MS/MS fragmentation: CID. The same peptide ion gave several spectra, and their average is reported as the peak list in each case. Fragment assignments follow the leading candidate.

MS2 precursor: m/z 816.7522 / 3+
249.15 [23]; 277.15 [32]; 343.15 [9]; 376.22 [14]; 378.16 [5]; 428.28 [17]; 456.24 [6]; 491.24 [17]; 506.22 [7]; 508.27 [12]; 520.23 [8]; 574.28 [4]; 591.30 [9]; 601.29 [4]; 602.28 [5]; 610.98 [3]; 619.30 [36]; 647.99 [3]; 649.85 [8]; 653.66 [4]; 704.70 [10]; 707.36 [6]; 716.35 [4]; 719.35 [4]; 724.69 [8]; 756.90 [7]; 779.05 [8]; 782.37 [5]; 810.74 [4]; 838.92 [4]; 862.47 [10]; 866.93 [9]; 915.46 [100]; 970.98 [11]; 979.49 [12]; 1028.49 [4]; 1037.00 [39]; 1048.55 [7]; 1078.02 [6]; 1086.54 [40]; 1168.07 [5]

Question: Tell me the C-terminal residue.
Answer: Lysine (K)

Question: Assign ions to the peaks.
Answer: 428.28 -> y4, 862.47 -> y8, 1048.55 -> y9, 649.85 -> y11^2, 707.36 -> y12^2, 756.90 -> y13^2, 866.93 -> y15^2, 915.46 -> y16^2, 979.49 -> y17^2, 1037.00 -> y18^2, 1086.54 -> y19^2, 724.69 -> y19^3, 1168.07 -> y20^2, 779.05 -> y20^3, 277.15 -> b2, 376.22 -> b3, 491.24 -> b4, 619.30 -> b5, 716.35 -> b6, 970.98 -> y17-17^2, 1028.49 -> y18-17^2, 1078.02 -> y19-17^2, 601.29 -> b5-18, 602.28 -> b5-17, 249.15 -> a2, 591.30 -> a5, 810.74 -> p-18^3, 343.15 -> internal VDQ, 378.16 -> internal YVD, 506.22 -> internal YVDQ

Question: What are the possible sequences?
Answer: {"LYVDQPGYVDLHWGMFVPAIK": "99%"}